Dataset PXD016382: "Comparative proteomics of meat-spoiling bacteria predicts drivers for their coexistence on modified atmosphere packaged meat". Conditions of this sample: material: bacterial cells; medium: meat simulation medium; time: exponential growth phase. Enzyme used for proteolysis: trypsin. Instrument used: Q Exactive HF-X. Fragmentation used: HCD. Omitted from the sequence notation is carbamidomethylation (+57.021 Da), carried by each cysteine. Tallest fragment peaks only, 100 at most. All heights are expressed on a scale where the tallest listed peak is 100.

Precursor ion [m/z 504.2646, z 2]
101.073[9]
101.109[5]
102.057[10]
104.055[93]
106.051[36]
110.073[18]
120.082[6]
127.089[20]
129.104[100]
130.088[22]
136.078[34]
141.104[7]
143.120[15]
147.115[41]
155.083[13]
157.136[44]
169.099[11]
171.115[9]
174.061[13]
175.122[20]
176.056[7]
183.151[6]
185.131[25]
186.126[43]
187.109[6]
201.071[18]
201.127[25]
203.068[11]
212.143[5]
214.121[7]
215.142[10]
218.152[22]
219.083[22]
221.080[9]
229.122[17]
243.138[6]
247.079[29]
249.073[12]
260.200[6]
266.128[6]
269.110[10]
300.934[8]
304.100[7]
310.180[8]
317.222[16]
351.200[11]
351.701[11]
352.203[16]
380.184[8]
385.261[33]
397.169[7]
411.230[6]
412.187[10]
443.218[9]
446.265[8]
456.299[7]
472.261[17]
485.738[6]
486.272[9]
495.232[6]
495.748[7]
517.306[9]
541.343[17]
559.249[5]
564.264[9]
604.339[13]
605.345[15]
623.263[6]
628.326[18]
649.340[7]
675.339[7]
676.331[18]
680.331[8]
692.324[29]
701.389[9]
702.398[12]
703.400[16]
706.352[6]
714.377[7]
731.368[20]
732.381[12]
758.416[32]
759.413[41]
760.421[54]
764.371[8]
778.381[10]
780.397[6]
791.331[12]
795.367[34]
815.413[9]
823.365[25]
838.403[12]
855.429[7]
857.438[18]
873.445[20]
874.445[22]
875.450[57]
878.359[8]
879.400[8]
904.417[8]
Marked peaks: y1 +R at 175.122, y3 +PI at 385.261, y6 +TMD at 732.381, b5 at 623.263, y6-H2O at 714.377, b2-CH4SO at 212.143, a1 at 101.109, precursor-CH4SO²⁺ at 472.261, precursor-NH3²⁺ at 495.748, immonium M at 104.055
Leading candidate: KM[Oxidation]TMDPIR (85%)
Molecular formula: C41H74N12O13S2 | Calculated monoisotopic mass: 1006.4940 Da | Share of listed intensity explained: 12% | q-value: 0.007 | Protein match: Large ribosomal subunit protein bL9 (rplI, A0A1D2L124) | Protein's organism: Brochothrix thermosphacta | Measured neutral mass: 1006.515 Da | Order not shown by the fragments: K1-M2, T3-D5, P6-I7
Likely also present: MDGPSAEVAK/2 at m/z 502.75, with y1 at 147.115, y2 at 218.152, b2 at 247.079, b3 at 304.100, y3 at 317.222, y4 at 446.265, y5 at 517.306, y6 at 604.339, y7 at 701.389, y8 at 758.416, y9 at 873.445